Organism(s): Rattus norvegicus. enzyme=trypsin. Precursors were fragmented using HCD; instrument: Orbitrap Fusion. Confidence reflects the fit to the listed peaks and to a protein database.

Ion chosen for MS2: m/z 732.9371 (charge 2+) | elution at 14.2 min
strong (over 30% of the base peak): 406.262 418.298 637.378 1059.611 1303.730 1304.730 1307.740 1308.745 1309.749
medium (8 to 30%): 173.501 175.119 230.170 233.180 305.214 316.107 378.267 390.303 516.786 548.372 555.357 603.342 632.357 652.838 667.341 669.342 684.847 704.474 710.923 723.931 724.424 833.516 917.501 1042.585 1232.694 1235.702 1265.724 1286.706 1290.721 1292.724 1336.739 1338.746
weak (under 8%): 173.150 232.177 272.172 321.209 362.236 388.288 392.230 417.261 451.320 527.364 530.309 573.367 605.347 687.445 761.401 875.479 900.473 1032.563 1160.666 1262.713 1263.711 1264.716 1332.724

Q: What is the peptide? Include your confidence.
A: [TMTpro]-TPEERPK[TMTpro]
Match probability: 0.95
Next best: nothing close

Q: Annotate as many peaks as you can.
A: 305.214: intact tag | 378.267: a1 | 406.262: b1 | 417.261: y4^2 | 451.320: y1 | 530.309: y6^2 | 548.372: y2 | 632.357: b3 | 687.445: y3-NH3 | 704.474: y3 | 723.931: parent-H2O^2 | 724.424: parent-NH3^2 | 761.401: b4 | 833.516: y4 | 900.473: b5-NH3 | 917.501: b5 | 1042.585: y6-NH3 | 1059.611: y6

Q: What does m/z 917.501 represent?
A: m/z 917.501 represents b5, namely the first 5 residues (TPEER), charge 1+.

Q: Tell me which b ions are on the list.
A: b1, b3, b4 and b5.

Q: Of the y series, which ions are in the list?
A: y1, y2, y3, y4 and y6.